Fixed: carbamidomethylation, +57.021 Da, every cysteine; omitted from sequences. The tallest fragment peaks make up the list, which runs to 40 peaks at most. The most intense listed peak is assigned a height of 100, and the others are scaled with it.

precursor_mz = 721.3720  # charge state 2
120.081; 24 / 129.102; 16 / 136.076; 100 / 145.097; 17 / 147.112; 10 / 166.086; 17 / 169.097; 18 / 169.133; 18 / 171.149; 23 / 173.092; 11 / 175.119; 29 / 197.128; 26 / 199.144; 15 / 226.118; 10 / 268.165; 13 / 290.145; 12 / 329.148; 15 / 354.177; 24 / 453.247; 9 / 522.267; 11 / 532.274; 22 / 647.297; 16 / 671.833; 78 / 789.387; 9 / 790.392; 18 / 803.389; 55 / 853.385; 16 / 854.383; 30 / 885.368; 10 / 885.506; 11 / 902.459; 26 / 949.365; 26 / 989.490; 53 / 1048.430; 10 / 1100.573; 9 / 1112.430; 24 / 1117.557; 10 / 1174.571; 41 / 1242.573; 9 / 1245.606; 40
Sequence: VPAGQSVGVDIEDR (90%)
Elemental formula: C60H100N18O23
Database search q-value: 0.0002
Neutral mass: 1440.729 Da
Peaks accounted for:
169.10 internal PA
169.13 a2
175.12 y1
197.13 b2
226.12 internal PAG
268.17 b3
290.15 y2
354.18 internal PAGQ
453.25 b5
522.27 b6-H2O
532.27 y4
647.30 y5
671.83 y13++
803.39 y7
902.46 y8
989.49 y9
1117.56 y10
1174.57 y11
1245.61 y12

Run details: Proteins were cut into peptides with trypsin. Fragmentation technique: HCD.